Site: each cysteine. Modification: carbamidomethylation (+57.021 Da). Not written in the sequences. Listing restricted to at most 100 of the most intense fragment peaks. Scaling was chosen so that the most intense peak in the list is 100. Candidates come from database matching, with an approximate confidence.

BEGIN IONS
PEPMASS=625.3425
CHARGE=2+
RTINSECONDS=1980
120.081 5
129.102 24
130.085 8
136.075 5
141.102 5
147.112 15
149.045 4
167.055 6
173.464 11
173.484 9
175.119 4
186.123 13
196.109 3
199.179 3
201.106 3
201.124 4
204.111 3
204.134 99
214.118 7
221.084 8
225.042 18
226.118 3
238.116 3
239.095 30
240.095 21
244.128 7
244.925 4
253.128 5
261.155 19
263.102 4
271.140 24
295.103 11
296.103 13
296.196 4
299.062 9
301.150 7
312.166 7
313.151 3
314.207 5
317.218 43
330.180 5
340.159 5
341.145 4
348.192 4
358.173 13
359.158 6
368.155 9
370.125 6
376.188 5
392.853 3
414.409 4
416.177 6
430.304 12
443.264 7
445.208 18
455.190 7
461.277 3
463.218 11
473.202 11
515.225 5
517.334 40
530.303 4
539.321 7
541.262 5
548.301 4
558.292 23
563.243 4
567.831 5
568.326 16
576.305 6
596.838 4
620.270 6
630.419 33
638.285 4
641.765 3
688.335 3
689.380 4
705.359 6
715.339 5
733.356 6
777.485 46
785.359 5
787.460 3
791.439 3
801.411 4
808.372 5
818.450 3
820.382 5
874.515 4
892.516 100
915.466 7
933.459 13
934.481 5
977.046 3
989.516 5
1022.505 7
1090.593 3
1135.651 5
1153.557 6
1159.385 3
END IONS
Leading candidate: DK(+114.04)DFLSLIGK
Est. probability: 0.99
Modified residues: a diglycine remnant of ubiquitin on K2 | Precursor error: -0.8 ppm | Explained intensity: 57% | Cleavages seen: 9 of 9 | Measured neutral mass: 1248.670 Da | Stretches of unproven order: none
Annotated peaks:
ion	m/z
immonium F	120.08
y1-H2O	129.10
y1-NH3	130.09
y1	147.11
y2-H2O	186.12
LS internal	201.12
y2	204.13
DF internal	263.10
LSL-H2O internal	296.20
LSL internal	314.21
y3	317.22
a2	330.18
b2-H2O	340.16
b2-NH3	341.15
FLS internal	348.19
b2	358.17
DFL internal	376.19
y4	430.30
a3	445.21
b3-H2O	455.19
FLSL internal	461.28
DFLS internal	463.22
b3	473.20
y5	517.33
y9(2+)	567.83
b4	620.27
y6	630.42
a5	705.36
b5-H2O	715.34
b5	733.36
y7	777.49
b6	820.38
y8-H2O	874.52
y8	892.52
b7-H2O	915.47
b7	933.46

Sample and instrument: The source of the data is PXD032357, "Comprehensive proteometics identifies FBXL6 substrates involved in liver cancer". This one is from Mus musculus. Conditions of this sample: material: liver tissue; health: hepatocellular carcinoma. Protein cleavage by trypsin. The instrument was Orbitrap Fusion, and the fragmentation method was HCD.